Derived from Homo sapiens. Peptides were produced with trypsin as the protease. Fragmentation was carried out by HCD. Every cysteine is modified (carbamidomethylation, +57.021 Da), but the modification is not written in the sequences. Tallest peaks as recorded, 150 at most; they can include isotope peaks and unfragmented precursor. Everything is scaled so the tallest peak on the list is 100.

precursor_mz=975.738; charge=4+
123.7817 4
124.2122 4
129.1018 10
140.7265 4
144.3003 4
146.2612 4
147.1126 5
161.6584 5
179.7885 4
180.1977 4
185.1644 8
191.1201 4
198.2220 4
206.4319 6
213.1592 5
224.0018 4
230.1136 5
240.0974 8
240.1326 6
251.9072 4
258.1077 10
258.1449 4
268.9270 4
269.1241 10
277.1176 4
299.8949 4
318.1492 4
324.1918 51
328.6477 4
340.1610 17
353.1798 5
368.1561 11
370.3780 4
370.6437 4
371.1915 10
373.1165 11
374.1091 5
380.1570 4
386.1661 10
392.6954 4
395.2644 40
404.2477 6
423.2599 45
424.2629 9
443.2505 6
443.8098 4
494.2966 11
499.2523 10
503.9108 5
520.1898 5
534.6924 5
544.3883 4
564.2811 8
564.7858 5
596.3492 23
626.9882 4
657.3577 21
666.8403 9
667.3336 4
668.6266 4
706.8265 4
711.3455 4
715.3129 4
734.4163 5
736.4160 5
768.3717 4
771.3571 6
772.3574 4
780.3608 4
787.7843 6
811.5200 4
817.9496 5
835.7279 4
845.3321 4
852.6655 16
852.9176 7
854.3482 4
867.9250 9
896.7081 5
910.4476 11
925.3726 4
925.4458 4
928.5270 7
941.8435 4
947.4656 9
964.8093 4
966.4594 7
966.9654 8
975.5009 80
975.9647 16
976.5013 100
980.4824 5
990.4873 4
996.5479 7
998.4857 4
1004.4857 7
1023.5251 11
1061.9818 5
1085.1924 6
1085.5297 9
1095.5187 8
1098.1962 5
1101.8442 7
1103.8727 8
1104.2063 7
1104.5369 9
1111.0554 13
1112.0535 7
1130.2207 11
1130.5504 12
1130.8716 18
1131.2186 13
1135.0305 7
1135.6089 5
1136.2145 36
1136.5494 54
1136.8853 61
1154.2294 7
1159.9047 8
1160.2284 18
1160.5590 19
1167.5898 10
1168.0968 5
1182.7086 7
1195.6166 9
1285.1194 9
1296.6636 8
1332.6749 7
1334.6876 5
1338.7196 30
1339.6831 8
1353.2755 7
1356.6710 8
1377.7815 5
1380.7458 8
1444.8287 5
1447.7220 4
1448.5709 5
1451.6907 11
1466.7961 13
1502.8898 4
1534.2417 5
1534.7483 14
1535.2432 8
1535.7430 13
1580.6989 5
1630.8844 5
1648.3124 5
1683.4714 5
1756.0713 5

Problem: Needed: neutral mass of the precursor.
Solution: 3898.923 Da, i.e. (m/z − 1.00728) × 4.

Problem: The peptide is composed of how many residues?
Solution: Length: 37 residues.

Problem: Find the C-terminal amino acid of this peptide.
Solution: The residue is lysine (K).

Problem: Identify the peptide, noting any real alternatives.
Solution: [Gln->pyro-Glu]-QVLVAPGNAGTACSEKISNTAISISDHTALAQFCKEK - 99%

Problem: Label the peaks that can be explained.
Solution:
1136.89  y32+++ 13C2
1136.55  y32+++ 13C
324.19  b3
423.26  b4
395.26  a4
1136.21  y32+++
340.16  internal APGN
1534.75  y13
1535.74  y13 13C
1111.06  y20++
494.30  b5
1023.53  y8
910.45  y7
269.12  internal PGN
129.10  y1-H2O
1167.59  y21++
666.84  y11++
424.26  b4 13C
1195.62  y10
867.93  y15++
1104.54  y31+++ 13C2
1103.87  y31+++
1339.68  y24++
1159.90  y33+++
564.28  y4
1104.21  y31+++ 13C
1332.67  y11
404.25  y3
1168.10  y21++ 13C
147.11  y1
230.11  internal AGT
1534.24  y28++
1447.72  y12
711.35  y5
258.14  y2-H2O